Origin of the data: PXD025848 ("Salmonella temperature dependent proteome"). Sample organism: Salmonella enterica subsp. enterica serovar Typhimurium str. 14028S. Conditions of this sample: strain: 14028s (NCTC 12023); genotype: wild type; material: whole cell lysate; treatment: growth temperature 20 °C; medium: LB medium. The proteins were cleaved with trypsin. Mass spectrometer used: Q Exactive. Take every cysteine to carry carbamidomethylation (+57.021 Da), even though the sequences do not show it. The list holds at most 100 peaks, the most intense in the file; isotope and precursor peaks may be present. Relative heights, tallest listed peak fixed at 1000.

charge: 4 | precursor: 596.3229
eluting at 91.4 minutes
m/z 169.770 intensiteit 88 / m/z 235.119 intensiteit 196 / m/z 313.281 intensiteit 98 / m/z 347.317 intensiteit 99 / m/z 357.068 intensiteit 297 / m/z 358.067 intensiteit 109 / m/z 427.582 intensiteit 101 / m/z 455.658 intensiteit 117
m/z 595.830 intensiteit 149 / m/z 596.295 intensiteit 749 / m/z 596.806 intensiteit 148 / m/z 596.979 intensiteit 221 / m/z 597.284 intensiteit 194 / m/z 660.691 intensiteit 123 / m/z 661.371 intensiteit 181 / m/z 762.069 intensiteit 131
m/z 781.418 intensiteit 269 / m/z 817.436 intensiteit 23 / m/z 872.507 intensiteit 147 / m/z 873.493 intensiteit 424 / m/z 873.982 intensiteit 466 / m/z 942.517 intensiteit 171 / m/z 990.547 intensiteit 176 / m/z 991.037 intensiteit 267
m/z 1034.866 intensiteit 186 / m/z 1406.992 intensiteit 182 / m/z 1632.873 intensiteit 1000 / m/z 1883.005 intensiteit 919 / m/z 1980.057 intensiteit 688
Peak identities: 781.42: y14++, 1632.87: y15, 1883.01: y17, 1980.06: y18, 660.69: y18+++, 235.12: internal PH, 597.28: internal PAEAID
Candidate: VAMTPHIAAVTRPAEAIDYISR
Certainty: 60%
Close rivals: none of these (confidence 40%)
Observed mass: 2381.262 Da